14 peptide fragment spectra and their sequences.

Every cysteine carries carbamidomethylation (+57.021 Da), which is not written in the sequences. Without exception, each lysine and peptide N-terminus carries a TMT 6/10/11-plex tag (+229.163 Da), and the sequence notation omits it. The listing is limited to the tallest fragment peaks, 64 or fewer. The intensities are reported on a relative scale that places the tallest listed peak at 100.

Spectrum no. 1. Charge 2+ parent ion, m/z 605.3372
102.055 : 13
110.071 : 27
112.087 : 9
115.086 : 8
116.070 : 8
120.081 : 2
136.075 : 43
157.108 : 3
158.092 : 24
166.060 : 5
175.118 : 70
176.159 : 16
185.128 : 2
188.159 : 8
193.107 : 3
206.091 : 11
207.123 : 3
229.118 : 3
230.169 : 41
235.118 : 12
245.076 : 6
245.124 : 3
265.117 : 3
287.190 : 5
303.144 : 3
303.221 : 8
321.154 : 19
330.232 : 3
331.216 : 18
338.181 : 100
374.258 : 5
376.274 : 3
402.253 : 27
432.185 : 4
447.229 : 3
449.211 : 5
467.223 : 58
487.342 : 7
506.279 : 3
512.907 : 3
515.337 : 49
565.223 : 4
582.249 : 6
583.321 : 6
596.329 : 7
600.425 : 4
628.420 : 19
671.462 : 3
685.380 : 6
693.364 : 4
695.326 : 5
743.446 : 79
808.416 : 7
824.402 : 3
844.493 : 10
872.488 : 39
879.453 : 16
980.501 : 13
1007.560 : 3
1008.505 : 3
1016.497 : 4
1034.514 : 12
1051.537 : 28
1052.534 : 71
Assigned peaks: 338.181 = y2, 743.446 = b5, 175.118 = y1, 467.223 = y3, 515.337 = b3, 136.075 = Imm-Y, 230.169 = cleaved tag, 872.488 = b6, 402.253 = b2, 158.092 = y1-NH3, 321.154 = y2-NH3, 628.420 = b4, 331.216 = b1, 879.453 = y7, 102.055 = Imm-E, 844.493 = a6, 112.087 = Imm-R-NH3, 303.221 = a1, 487.342 = a3, 808.416 = y6, 596.329 = prec-H2O^2+, 245.076 = internal DE, 582.249 = y4, 374.258 = a2, 449.211 = y3-H2O, 695.326 = y5, 565.223 = y4-NH3, 600.425 = a4, 229.118 = internal ID, 157.108 = y1-H2O, 185.128 = internal AL
Peptide call: TALIDEYR, probability 99%
Mods: only the fixed ones; Precursor mass error: -0.5 ppm; Bond coverage: 7 of 7; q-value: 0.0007

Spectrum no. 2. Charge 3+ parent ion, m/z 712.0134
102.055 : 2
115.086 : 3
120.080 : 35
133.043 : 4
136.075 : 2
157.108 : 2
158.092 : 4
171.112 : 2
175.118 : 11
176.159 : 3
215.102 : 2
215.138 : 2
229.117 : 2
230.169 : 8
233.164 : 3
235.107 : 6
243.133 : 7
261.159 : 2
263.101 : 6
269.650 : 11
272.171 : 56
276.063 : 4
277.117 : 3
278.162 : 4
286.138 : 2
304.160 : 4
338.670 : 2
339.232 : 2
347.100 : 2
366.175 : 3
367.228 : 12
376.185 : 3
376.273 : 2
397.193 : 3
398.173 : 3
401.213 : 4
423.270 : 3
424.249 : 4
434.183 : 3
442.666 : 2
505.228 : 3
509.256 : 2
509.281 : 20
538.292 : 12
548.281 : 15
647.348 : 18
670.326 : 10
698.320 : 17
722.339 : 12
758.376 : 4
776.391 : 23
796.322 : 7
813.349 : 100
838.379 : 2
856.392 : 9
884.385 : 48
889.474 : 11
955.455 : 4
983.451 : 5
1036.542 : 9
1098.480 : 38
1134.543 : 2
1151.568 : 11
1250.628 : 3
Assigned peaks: 813.349 = b5, 272.171 = y2, 884.385 = b6, 1098.480 = b8, 120.080 = Imm-F, 776.391 = y6, 647.348 = y5, 698.320 = b4, 548.281 = y4, 538.292 = b3, 367.228 = b1, 1151.568 = y9, 269.650 = b3^2+, 889.474 = y7, 175.118 = y1, 670.326 = a4, 856.392 = a6, 1036.542 = y8, 230.169 = cleaved tag, 243.133 = internal LE, 796.322 = b5-NH3, 235.107 = internal DF-CO, 263.101 = internal DF, 983.451 = b7, 401.213 = y3, 276.063 = internal CD, 133.043 = Imm-C(cam), 424.249 = b2, 158.092 = y1-NH3, 955.455 = a7, 758.376 = y6-H2O, 376.185 = internal DFL, 233.164 = internal FL-CO, 277.117 = internal FE, 434.183 = b6-NH3^2+, 398.173 = b5-H2O^2+, 1250.628 = y10, 505.228 = internal DFLE, 261.159 = internal FL, 347.100 = internal CDA, 171.112 = internal AV, 286.138 = internal DAV, 229.117 = internal EV, 215.138 = internal LE-CO, 102.055 = Imm-E, 157.108 = y1-H2O, 215.102 = internal VD, 1134.543 = y9-NH3, 339.232 = a1
Peptide call: HGNCDAVDFLEVFEPR, probability 99%
Mods: only the fixed ones; Precursor mass error: +1.5 ppm; Bond coverage: 15 of 15; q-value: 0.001

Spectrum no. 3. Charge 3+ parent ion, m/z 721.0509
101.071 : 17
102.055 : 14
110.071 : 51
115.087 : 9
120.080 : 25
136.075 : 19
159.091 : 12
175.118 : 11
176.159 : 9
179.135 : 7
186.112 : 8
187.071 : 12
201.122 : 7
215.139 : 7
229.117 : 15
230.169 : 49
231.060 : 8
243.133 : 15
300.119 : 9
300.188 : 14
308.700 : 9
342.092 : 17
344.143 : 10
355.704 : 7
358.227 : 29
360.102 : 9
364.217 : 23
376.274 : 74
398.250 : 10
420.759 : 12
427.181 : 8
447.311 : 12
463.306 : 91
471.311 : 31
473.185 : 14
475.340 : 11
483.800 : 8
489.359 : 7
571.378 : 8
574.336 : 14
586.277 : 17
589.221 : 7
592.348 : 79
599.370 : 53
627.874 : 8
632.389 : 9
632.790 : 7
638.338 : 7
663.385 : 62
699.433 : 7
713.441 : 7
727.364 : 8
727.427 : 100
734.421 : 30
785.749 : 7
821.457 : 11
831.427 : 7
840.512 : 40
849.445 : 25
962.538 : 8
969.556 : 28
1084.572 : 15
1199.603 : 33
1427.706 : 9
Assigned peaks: 727.427 = b4, 463.306 = y2, 592.348 = y3, 376.274 = y1, 663.385 = y4, 599.370 = b3, 230.169 = cleaved tag, 840.512 = b5, 1199.603 = b8, 471.311 = b2, 734.421 = y5, 358.227 = b1, 969.556 = b6, 849.445 = y6, 101.071 = Imm-Q, 342.092 = internal EDD-H2O, 243.133 = internal LE, 229.117 = internal DL, 1084.572 = b7, 473.185 = internal LEDD, 102.055 = Imm-E, 574.336 = y3-H2O, 187.071 = internal DA, 344.143 = internal DDL, 360.102 = internal EDD, 1427.706 = b10, 231.060 = internal DD, 571.378 = a3, 962.538 = y7, 699.433 = a4, 201.122 = internal DL-CO, 215.139 = internal LE-CO
Peptide call: QLQQLEDDLDAAESK, probability 99%
Mods: only the fixed ones; Precursor mass error: -0.3 ppm; Bond coverage: 14 of 14; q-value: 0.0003

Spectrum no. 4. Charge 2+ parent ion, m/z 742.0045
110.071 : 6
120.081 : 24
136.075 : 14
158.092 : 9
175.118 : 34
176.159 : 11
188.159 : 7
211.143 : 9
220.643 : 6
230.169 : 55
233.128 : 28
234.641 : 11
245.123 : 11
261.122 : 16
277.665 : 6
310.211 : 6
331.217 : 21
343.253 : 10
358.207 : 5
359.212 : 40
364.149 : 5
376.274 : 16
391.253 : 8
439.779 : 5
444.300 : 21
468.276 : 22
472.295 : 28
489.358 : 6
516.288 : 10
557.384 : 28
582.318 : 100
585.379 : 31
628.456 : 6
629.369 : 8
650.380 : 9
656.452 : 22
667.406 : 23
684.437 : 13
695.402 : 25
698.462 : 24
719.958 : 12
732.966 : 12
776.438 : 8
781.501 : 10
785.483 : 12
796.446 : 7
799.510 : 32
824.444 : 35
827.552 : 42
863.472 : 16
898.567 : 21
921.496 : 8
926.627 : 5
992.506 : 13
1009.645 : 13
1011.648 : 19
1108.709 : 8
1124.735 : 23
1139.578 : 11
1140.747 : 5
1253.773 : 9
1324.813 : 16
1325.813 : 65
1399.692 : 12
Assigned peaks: 230.169 = cleaved tag, 827.552 = y6, 557.384 = b3, 656.452 = b4, 444.300 = b2, 376.274 = y1, 343.253 = b1, 489.358 = y2, 628.456 = a4, 1140.747 = y9, 926.627 = y7
Peptide call: LTLVPGALLK, probability 90%
Mods: only the fixed ones; Precursor mass error: -0.4 ppm; Bond coverage: 6 of 9; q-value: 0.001

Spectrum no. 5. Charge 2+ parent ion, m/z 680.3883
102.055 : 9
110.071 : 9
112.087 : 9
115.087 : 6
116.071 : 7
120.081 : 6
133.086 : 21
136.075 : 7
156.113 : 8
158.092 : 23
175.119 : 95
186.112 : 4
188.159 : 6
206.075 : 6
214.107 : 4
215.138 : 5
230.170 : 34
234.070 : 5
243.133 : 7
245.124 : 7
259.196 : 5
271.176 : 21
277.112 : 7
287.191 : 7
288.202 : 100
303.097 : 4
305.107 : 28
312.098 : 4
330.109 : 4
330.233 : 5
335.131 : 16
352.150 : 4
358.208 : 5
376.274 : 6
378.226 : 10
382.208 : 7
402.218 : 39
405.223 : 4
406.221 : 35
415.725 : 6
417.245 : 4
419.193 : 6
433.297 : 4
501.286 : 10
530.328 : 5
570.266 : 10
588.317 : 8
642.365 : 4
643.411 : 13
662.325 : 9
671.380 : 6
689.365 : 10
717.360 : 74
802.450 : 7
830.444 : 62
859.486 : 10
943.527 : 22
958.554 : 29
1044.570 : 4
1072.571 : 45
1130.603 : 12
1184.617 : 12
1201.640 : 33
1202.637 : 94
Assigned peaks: 288.202 = y2, 175.119 = y1, 717.360 = b5, 830.444 = b6, 1072.571 = b8, 402.218 = b2, 230.170 = cleaved tag, 958.554 = y8, 158.092 = y1-NH3, 943.527 = b7, 271.176 = y2-NH3, 643.411 = y5, 689.365 = a5, 501.286 = b3, 859.486 = y7, 112.087 = Imm-R-NH3, 102.055 = Imm-E, 588.317 = b4, 802.450 = a6, 243.133 = internal EI, 287.191 = b1, 671.380 = prec-H2O^2+, 530.328 = y4, 259.196 = a1, 215.138 = internal EI-CO, 417.245 = y3, 1044.570 = a8
Peptide call: GDVSEIIELR, probability 99%
Mods: only the fixed ones; Precursor mass error: +0.9 ppm; Bond coverage: 9 of 9; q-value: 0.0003

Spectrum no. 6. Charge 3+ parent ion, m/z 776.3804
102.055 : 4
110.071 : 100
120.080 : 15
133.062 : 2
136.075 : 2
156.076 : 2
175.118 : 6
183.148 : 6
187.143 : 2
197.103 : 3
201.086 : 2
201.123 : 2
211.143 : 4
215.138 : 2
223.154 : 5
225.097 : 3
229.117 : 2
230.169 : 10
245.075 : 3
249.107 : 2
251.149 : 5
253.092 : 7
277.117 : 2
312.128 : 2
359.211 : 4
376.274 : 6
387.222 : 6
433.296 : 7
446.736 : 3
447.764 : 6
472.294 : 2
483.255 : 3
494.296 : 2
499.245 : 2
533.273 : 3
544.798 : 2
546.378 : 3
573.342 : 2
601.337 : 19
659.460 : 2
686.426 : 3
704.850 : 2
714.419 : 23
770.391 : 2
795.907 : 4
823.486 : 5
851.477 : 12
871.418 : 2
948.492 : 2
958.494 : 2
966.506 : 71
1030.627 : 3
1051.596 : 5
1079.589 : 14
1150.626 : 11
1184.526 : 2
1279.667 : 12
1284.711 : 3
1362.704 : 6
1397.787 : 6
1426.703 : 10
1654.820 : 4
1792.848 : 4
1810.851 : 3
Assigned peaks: 110.071 = Imm-H, 966.506 = b6, 714.419 = b4, 601.337 = b3, 1079.589 = b7, 1279.667 = b9, 851.477 = b5, 1150.626 = b8, 1426.703 = b10, 230.169 = cleaved tag, 253.092 = internal HD, 1362.704 = b10-CH4SO, 223.154 = internal LH-CO, 823.486 = a5, 1051.596 = a7, 251.149 = internal LH, 1654.820 = b12, 102.055 = Imm-E, 359.211 = b1, 225.097 = internal SH, 197.103 = internal SH-CO, 1810.851 = b14-H2O, 686.426 = a4, 201.086 = internal AE, 472.294 = b2, 249.107 = y2, 312.128 = internal SSH, 201.123 = internal DI-CO, 499.245 = y4, 215.138 = internal IT, 871.418 = b13^2+, 187.143 = internal IT-CO, 704.850 = b10-H2O^2+, 229.117 = internal DI, 770.391 = b11^2+, 573.342 = a3, 948.492 = b6-H2O
Peptide call: ELELHDIAEM(+15.99)LDSSHITE, probability 99%
Mods: oxidation on M10; Precursor mass error: -0.3 ppm; Bond coverage: 15 of 17; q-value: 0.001

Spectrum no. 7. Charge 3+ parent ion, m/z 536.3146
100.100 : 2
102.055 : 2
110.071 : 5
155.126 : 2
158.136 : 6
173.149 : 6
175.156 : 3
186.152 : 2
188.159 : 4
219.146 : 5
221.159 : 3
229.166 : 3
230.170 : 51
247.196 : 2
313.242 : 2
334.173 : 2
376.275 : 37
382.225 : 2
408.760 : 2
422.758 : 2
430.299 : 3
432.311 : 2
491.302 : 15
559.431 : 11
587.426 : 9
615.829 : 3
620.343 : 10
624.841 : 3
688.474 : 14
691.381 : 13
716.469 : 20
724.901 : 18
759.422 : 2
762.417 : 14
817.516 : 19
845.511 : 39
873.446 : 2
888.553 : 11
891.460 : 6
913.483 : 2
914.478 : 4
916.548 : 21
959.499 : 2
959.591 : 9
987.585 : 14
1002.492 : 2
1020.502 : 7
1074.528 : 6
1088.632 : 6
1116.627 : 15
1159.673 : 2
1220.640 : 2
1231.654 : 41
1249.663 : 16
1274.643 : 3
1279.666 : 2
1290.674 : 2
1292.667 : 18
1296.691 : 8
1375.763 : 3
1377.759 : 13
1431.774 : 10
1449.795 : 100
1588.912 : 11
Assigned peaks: 230.170 = cleaved tag, 1231.654 = b7, 845.511 = b3, 376.275 = y1, 916.548 = b4, 716.469 = b2, 817.516 = a3, 491.302 = y2, 1116.627 = b6, 762.417 = y5, 688.474 = a2, 987.585 = b5, 691.381 = y4, 888.553 = a4, 559.431 = a1, 620.343 = y3, 959.591 = a5, 587.426 = b1, 1020.502 = y7, 891.460 = y6, 1088.632 = a6, 1002.492 = y7-H2O, 102.055 = Imm-E, 873.446 = y6-H2O
Peptide call: KEEAAEDK, probability 99%
Mods: only the fixed ones; Precursor mass error: +2.3 ppm; Bond coverage: 7 of 7; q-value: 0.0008

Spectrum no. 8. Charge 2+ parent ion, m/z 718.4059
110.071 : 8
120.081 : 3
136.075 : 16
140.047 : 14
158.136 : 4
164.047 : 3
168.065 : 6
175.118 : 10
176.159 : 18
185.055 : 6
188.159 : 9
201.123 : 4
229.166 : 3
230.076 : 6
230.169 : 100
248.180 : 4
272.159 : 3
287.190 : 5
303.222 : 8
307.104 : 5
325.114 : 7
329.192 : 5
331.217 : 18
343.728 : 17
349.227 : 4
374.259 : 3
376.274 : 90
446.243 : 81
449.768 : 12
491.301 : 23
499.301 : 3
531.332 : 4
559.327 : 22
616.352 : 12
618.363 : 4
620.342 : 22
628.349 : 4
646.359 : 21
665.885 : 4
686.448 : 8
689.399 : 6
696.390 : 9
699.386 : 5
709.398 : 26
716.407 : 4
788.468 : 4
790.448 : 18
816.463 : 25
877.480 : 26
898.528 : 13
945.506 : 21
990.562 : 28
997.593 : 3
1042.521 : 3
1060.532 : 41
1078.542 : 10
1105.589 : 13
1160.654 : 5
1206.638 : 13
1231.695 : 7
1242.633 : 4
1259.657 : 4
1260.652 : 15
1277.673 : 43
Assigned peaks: 230.169 = cleaved tag, 376.274 = y1, 446.243 = b2, 1060.532 = b8, 990.562 = y7, 877.480 = y6, 709.398 = prec-H2O^2+, 816.463 = b6, 491.301 = y2, 620.342 = y3, 559.327 = b3, 945.506 = b7, 646.359 = b4, 790.448 = y5, 331.217 = b1, 1105.589 = y8, 303.222 = a1, 699.386 = b5-H2O, 618.363 = a4, 788.468 = a6, 531.332 = a3, 628.349 = b4-H2O, 201.123 = internal LS, 272.159 = internal LSA, 1042.521 = b8-H2O
Peptide call: TDLSAVEDK, probability 99%
Mods: only the fixed ones; Precursor mass error: +0.1 ppm; Bond coverage: 7 of 8; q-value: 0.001

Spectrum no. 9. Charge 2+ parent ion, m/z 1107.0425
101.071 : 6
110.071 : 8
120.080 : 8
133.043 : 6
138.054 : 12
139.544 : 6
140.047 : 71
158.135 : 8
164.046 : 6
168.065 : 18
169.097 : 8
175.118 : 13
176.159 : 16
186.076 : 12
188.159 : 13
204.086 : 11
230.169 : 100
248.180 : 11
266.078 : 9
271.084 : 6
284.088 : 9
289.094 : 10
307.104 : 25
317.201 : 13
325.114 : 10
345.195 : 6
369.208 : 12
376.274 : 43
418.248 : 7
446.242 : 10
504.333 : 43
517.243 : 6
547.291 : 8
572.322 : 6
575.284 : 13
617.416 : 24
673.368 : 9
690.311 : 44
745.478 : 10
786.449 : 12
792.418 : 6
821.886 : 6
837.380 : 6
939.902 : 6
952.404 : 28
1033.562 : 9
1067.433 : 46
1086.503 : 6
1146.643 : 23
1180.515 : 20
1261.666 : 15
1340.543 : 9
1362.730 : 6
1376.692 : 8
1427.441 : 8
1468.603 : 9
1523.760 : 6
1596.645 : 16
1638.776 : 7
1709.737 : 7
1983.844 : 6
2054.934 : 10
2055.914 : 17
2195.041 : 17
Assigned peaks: 230.169 = cleaved tag, 1067.433 = b7, 690.311 = b4, 504.333 = y2, 376.274 = y1, 952.404 = b6, 617.416 = y3, 1146.643 = y7, 1180.515 = b8, 1596.645 = b11, 1261.666 = y8, 575.284 = b3, 317.201 = b1, 446.242 = b2, 289.094 = internal CQ, 745.478 = y4, 1468.603 = b10, 1340.543 = b9, 1033.562 = y6, 120.080 = Imm-F, 547.291 = a3, 1376.692 = y9, 1638.776 = y11, 1709.737 = b12, 418.248 = a2, 1523.760 = y10, 101.071 = Imm-Q, 837.380 = b5, 133.043 = Imm-C(cam)
Peptide call: SEEDFDDLCQQIQK, probability 99%
Mods: only the fixed ones; Precursor mass error: -0.9 ppm; Bond coverage: 13 of 13; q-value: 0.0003

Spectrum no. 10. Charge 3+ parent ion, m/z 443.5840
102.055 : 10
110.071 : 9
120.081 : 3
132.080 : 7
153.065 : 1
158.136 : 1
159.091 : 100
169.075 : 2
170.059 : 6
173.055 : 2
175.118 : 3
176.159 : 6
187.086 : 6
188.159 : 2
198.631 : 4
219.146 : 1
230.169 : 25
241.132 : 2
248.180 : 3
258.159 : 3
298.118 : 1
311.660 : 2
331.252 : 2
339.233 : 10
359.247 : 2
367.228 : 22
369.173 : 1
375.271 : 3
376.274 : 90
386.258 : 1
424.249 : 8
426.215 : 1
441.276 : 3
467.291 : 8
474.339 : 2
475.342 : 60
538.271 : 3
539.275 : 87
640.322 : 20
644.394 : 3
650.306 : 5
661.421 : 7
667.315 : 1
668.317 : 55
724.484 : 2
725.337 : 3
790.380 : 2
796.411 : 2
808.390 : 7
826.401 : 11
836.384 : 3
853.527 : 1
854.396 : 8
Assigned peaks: 159.091 = Imm-W, 376.274 = y1, 539.275 = b3, 475.342 = y2, 668.317 = b4, 230.169 = cleaved tag, 367.228 = b1, 640.322 = a4, 826.401 = a5, 339.233 = a1, 102.055 = Imm-E, 110.071 = Imm-H, 424.249 = b2, 854.396 = b5, 661.421 = y3, 650.306 = b4-H2O, 644.394 = y3-NH3, 836.384 = b5-H2O, 359.247 = y1-NH3, 173.055 = internal GD
Peptide call: HGDEWVK, probability 99%
Mods: only the fixed ones; Precursor mass error: +0.9 ppm; Bond coverage: 6 of 6; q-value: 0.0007

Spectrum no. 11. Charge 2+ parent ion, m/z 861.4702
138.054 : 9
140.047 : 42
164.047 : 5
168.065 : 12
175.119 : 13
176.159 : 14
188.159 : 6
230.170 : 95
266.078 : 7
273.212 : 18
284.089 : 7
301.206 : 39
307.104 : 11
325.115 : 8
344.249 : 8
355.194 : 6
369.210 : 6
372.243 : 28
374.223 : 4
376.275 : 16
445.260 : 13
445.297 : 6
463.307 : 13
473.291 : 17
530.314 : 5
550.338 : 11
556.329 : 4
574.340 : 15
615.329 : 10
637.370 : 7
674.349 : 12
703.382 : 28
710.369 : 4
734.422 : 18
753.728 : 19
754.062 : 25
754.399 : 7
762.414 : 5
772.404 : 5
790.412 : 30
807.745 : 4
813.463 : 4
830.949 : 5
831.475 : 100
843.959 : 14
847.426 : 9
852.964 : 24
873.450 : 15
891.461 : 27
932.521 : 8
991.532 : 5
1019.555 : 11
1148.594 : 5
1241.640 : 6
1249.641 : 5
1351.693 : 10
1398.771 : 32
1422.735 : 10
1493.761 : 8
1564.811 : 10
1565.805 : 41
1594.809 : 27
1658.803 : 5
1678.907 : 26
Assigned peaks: 831.475 = y6, 230.170 = cleaved tag, 301.206 = b1, 790.412 = b6, 372.243 = b2, 703.382 = b5, 891.461 = b7, 734.422 = y5, 273.212 = a1, 473.291 = b3, 376.275 = y1, 873.450 = b7-H2O, 574.340 = b4, 463.307 = y2, 1019.555 = y8, 550.338 = y3, 344.249 = a2, 932.521 = y7, 637.370 = y4, 445.297 = a3, 1148.594 = y9, 772.404 = b6-H2O, 1249.641 = y10, 762.414 = a6, 813.463 = y6-H2O, 556.329 = b4-H2O
Peptide call: AATTESTPPSSSK, probability 99%
Mods: only the fixed ones; Precursor mass error: +0.6 ppm; Bond coverage: 12 of 12; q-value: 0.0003

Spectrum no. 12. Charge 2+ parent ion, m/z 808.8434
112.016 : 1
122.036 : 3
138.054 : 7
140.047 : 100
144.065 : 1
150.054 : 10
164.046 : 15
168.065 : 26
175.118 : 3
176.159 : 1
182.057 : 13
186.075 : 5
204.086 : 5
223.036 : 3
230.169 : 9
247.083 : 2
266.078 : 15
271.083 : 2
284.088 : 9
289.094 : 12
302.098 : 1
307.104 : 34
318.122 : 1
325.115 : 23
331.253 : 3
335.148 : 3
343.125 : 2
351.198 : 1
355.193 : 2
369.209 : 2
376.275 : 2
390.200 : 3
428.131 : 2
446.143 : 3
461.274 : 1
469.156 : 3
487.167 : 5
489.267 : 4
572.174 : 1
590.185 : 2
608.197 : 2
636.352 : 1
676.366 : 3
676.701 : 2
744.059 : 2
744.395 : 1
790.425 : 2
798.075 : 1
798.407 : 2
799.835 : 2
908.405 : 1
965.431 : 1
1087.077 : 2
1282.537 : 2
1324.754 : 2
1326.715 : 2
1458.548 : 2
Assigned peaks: 230.169 = cleaved tag, 175.118 = y1, 335.148 = y2, 799.835 = prec-H2O^2+, 1282.537 = b10, 965.431 = b7, 318.122 = y2-NH3, 908.405 = b6
Peptide call: SCSSWAGMGECR, probability 90%
Mods: only the fixed ones; Precursor mass error: -1.3 ppm; Bond coverage: 4 of 11; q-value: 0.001

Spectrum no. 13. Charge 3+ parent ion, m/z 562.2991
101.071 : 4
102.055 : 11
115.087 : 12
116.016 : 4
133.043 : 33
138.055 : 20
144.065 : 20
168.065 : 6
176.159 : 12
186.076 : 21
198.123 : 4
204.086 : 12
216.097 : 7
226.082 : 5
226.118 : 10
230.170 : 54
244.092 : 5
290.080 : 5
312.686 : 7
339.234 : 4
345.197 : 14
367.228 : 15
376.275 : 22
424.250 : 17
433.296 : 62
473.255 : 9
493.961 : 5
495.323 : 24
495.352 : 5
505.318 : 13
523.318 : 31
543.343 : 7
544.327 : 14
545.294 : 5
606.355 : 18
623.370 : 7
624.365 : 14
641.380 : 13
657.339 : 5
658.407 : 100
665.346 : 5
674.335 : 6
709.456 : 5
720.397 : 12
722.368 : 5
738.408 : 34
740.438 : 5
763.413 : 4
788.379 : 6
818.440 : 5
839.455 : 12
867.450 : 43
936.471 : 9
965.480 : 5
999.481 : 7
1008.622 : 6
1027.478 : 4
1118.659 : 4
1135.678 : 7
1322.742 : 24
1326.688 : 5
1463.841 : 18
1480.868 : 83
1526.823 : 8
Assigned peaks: 658.407 = y4, 433.296 = y2, 230.170 = cleaved tag, 867.450 = b6, 738.408 = b5, 133.043 = Imm-C(cam), 523.318 = b3, 495.323 = a3, 376.275 = y1, 606.355 = b4-H2O, 424.250 = b2, 367.228 = b1, 544.327 = y3-NH3, 624.365 = b4, 641.380 = y4-NH3, 720.397 = b5-H2O, 839.455 = a6, 102.055 = Imm-E, 226.118 = internal PQ, 216.097 = internal TN, 543.343 = y3-H2O, 999.481 = a7, 312.686 = b4^2+, 244.092 = internal NE, 226.082 = internal NE-H2O, 290.080 = internal EC, 818.440 = y5, 1027.478 = b7, 101.071 = Imm-Q, 339.234 = a1, 198.123 = internal PQ-CO
Peptide call: HGVTNECPQGK, probability 99%
Mods: only the fixed ones; Precursor mass error: -0.8 ppm; Bond coverage: 9 of 10; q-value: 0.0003

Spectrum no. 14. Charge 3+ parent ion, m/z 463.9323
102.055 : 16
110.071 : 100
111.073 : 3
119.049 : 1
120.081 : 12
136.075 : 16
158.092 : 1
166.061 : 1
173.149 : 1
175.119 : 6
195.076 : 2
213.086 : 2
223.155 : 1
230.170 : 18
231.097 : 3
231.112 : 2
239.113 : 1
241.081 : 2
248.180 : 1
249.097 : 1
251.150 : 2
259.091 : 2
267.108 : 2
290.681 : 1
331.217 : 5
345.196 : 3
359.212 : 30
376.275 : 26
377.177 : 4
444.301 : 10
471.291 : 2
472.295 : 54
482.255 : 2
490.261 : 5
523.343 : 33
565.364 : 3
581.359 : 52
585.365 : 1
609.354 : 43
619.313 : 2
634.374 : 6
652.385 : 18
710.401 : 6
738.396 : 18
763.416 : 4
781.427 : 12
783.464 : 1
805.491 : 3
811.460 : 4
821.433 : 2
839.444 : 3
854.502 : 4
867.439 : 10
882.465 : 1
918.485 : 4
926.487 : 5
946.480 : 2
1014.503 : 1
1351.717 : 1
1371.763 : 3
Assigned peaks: 110.071 = Imm-H, 472.295 = b2, 581.359 = a3, 609.354 = b3, 523.343 = y2, 359.212 = b1, 376.275 = y1, 652.385 = y3, 738.396 = b4, 230.170 = cleaved tag, 102.055 = Imm-E, 120.081 = Imm-F, 781.427 = y4, 444.301 = a2, 867.439 = b5, 710.401 = a4, 634.374 = y3-H2O, 331.217 = a1, 763.416 = y4-H2O, 918.485 = y5, 111.073 = Imm-H M+1, 231.097 = internal EE-CO, 839.444 = a5, 267.108 = internal HE, 251.150 = internal LH, 241.081 = internal EE-H2O, 259.091 = internal EE, 239.113 = internal HE-CO, 249.097 = internal HE-H2O, 1014.503 = b6, 223.155 = internal LH-CO
Peptide call: ELHEEFK, probability 99%
Mods: only the fixed ones; Precursor mass error: +3.2 ppm; Bond coverage: 6 of 6; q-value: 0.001

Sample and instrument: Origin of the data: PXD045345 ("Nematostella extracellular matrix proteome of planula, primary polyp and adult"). Taxon: Nematostella vectensis. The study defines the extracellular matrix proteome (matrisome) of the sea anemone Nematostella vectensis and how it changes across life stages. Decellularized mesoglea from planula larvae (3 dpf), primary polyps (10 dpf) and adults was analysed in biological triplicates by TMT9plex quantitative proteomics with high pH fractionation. The sample was digested using trypsin. Tandem mass spectra were obtained on Q Exactive.